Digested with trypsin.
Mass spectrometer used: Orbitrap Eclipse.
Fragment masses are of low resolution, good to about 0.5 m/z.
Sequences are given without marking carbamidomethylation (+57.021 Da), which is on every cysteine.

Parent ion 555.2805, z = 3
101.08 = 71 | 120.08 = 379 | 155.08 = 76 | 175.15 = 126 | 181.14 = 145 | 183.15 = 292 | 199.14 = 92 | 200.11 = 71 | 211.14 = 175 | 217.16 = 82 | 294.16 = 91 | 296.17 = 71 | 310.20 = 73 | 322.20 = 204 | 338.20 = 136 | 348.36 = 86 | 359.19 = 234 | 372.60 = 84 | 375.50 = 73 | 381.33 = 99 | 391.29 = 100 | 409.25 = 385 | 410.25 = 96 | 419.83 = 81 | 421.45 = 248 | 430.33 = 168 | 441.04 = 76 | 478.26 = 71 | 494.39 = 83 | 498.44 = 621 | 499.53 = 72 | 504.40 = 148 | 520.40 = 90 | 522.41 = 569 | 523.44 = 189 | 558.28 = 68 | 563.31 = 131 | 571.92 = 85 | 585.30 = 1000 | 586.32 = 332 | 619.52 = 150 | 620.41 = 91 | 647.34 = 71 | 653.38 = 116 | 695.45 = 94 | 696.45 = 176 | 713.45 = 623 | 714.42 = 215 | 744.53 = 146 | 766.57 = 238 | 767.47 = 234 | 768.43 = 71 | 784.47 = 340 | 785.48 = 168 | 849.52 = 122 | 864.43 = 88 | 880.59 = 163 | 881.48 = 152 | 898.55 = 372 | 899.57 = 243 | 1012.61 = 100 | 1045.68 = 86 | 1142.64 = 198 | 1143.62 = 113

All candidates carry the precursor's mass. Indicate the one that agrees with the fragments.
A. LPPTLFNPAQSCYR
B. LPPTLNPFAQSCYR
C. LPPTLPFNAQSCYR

Option C, LPPTLPFNAQSCYR.

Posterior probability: 0.99
Annotated peaks: 120.08: imm(F) | 175.15: y1 | 211.14: b2 | 338.20: y2 | 381.33: a4 | 391.29: b4-H2O | 409.25: b4 | 410.25: b4 13C | 494.39: a5 | 498.44: y3 | 499.53: y3 13C | 504.40: b5-H2O | 522.41: b5 | 571.92: y9(2+) | 585.30: y4 | 586.32: y4 13C | 619.52: b6 | 695.45: y5-H2O | 713.45: y5 | 714.42: y5 13C | 766.57: b7 | 784.47: y6 | 785.48: y6 13C | 880.59: b8 | 898.55: y7 | 899.57: y7 13C | 1045.68: y8 | 1142.64: y9 | 1143.62: y9 13C